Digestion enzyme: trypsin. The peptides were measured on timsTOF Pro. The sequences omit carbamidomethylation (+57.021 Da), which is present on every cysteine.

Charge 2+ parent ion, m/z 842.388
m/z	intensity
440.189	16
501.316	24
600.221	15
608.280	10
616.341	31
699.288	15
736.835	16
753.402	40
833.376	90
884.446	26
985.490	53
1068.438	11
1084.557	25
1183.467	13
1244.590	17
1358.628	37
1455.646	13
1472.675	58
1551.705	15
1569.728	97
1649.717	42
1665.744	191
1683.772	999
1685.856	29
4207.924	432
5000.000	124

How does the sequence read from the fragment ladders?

From precursor m/z 842.388 and charge 2+, the neutral mass comes to 1682.761 Da.

y series | from C-terminus | start H2O + H+ (19.018):
y? 501.316: +482.298 = residues left unassigned
y? 616.341: +115.025 = D
y? 753.402: +137.061 = H
y? 884.446: +131.044 = M
y? 985.490: +101.044 = T
y? 1084.557: +99.067 = V
y? 1244.590: +160.033 = C(+57.02)
y? 1358.628: +114.038 = N
y? 1472.675: +114.047 = N
y? 1569.728: +97.053 = P
Remainder from the last y ion to MH+: 114.04 = N

b series, reading in from the N-terminus, initial value a proton (1.007):
b? 440.189: +439.182 = residues left unassigned
b? 600.221: +160.032 = C(+57.02)
b? 699.288: +99.067 = V
b? 1068.438: +369.150 = residues left unassigned
b? 1183.467: +115.029 = D
The last b ion falls 482.29 short of MH+ minus water, which corresponds to residues left unassigned

Reading, N- to C-terminus: NPNNCVTMHD[482.298] (unresolved stretches are given as masses).

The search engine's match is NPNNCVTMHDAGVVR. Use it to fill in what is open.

AGVVR weighs 482.297, for the gap of 482.298.
Whole peptide: calculated 1682.762 Da, measured 1682.761.

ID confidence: 0.99
Peak annotations: 501.316: y5, 616.341: y6 +D, 753.402: y7 +H, 884.446: y8 +M, 985.490: y9 +T, 1084.557: y10 +V, 1244.590: y11 +C, 1358.628: y12 +N, 1472.675: y13 +N, 736.835: y13 2+, 1569.728: y14 +P, 440.189: b4, 600.221: b5 +C, 699.288: b6 +V, 1068.438: b9 +TMH, 1183.467: b10 +D, 1455.646: y13-NH3, 1551.705: y14-H2O, 833.376: precursor-H2O 2+, 1683.772: precursor